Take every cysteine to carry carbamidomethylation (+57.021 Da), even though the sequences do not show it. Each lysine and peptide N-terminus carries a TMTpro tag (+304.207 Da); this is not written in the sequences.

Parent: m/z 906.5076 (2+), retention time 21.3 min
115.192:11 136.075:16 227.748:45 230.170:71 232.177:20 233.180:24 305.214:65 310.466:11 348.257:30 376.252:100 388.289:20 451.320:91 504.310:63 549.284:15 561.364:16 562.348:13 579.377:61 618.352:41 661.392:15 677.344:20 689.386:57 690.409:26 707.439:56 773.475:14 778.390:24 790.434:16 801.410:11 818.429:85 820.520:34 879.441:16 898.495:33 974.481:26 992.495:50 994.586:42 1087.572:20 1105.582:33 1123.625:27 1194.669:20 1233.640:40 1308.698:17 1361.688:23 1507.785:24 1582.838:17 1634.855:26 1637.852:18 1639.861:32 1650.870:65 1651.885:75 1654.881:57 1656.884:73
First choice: AQNAESSLQQK - 99%
Formula: C64[13C]14H132N18[15N]4O26; Calculated monoisotopic mass: 1811.0034 Da; Precursor mass error: -1.5 ppm; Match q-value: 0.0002; Protein: RUN and FYVE domain-containing protein 1 (RUFY1, Q96T51); Residues: 470-480; Protein's organism: Homo sapiens; Neutral mass: 1811.001 Da; Stretches of unproven order: none
Assigned peaks:
| m/z | ion |
|---|---|
| 376.25 | b1 |
| 451.32 | y1 |
| 818.43 | b5 |
| 305.21 | tag ion |
| 504.31 | b2 |
| 579.38 | y2 |
| 689.39 | b4 |
| 707.44 | y3 |
| 992.50 | b7 |
| 994.59 | y6 |
| 618.35 | b3 |
| 1233.64 | b9 |
| 820.52 | y4 |
| 1105.58 | b8 |
| 348.26 | a1 |
| 1123.63 | y7 |
| 690.41 | y3-NH3 |
| 974.48 | b7-H2O |
| 1361.69 | b10 |
| 1087.57 | b8-H2O |
| 1194.67 | y8 |
| 1308.70 | y9 |
| 561.36 | y2-H2O |
| 790.43 | a5 |
| 661.39 | a4 |
| 562.35 | y2-NH3 |
| 801.41 | b5-NH3 |

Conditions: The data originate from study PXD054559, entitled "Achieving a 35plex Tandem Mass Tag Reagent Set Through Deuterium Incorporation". Taxonomy: Homo sapiens. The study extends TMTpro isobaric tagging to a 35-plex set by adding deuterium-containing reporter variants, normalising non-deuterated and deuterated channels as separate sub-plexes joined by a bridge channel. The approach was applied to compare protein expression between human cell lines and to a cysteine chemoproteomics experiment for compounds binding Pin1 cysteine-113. Recorded for this sample: material: cells. Cleaved with trypsin. The fragmentation method was HCD.